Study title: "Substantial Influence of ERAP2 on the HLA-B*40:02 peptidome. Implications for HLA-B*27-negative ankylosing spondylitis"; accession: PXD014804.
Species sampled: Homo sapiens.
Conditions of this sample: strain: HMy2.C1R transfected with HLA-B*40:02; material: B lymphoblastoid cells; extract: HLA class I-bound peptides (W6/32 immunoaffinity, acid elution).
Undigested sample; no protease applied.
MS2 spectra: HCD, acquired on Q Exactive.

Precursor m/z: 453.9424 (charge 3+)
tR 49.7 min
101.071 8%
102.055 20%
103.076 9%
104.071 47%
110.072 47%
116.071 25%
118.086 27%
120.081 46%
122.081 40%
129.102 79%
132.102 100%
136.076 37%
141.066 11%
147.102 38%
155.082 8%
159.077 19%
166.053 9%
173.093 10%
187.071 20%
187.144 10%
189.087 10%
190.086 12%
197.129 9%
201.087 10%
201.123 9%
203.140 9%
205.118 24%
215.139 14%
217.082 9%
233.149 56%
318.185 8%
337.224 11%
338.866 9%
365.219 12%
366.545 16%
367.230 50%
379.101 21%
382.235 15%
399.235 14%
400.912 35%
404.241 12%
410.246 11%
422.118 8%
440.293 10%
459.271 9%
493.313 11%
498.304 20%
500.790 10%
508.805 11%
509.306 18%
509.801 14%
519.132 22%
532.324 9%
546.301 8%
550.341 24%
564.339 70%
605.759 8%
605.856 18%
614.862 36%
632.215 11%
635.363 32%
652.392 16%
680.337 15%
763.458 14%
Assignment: REIVHKPGPITL [very strong, 99%]
Mods: none
Elemental formula: C62H106N18O16
Theoretical neutral mass: 1358.8034 Da
Mass error: +1.4 ppm
Matched intensity: 35%
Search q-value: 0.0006
Species: Homo sapiens
Observed mass: 1358.805 Da
Residues whose order the peaks leave open: R1-I3, P7-G8, P9-I10
Identified fragments:
- y1+, 132.102
- b10++, 564.339
- y2+, 233.149
- immonium H, 110.072
- b11++, 614.862
- b5+, 635.363
- b4+, 498.304
- immonium E, 102.055
- b11-H2O++, 605.856
- b6++, 382.235
- y2-H2O+, 215.139
- b3+, 399.235
- b6+, 763.458
- int PGPI, 365.219
- b8++, 459.271
- b5++, 318.185